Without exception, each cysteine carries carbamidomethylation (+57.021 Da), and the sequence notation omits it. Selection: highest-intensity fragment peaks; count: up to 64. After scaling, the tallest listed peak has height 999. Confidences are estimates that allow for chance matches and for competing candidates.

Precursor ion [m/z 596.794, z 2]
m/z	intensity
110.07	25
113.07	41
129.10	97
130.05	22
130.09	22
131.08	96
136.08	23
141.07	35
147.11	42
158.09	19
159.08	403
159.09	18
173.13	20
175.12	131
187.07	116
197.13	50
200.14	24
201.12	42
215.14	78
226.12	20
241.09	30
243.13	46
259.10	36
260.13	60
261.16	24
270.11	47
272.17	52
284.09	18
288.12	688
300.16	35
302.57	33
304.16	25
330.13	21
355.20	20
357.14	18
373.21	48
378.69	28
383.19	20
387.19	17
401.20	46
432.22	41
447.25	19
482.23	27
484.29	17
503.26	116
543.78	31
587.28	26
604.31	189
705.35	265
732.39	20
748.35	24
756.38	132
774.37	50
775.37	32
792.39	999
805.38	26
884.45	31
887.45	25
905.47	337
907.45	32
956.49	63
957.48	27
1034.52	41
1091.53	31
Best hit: TGEISTTAQER
P(correct): 99%
Not ruled out: none
Modifications: none
Theoretical neutral mass: 1191.5731 Da
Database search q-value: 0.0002
Protein match: Alpha-mannosidase (GEV33_008853, A0A8J6L9T2)
Protein positions: 835-845
Species: Tenebrio molitor
Residues the ladder does not order: none
Fragment ions:
131.08  a(2)+
141.07  b(2)-H2O+
158.09  y(1)-NH3+
159.08  b(2)+
173.13  internal-IS-CO
175.12  y(1)+
187.07  internal-GE
201.12  internal-IS
215.14  internal-EI-CO
243.13  internal-EI
260.13  a(3)+
270.11  b(3)-H2O+
288.12  b(3)+
300.16  internal-GEI
304.16  y(2)+
373.21  a(4)+
383.19  b(4)-H2O+
387.19  internal-GEIS
401.20  b(4)+
432.22  y(3)+
503.26  y(4)+
587.28  y(5)-NH3+
604.31  y(5)+
705.35  y(6)+
774.37  y(7)-H2O+
775.37  y(7)-NH3+
792.39  y(7)+
905.47  y(8)+
1034.52  y(9)+
1091.53  y(10)+

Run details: The material is from Tenebrio molitor. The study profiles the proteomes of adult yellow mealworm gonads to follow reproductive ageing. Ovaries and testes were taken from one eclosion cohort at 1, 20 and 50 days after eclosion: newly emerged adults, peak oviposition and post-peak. Sample details: material: ovary; time: 1 days post-eclosion. Digestion protease: trypsin. Tandem mass spectra were obtained on Q Exactive HF by means of HCD fragmentation.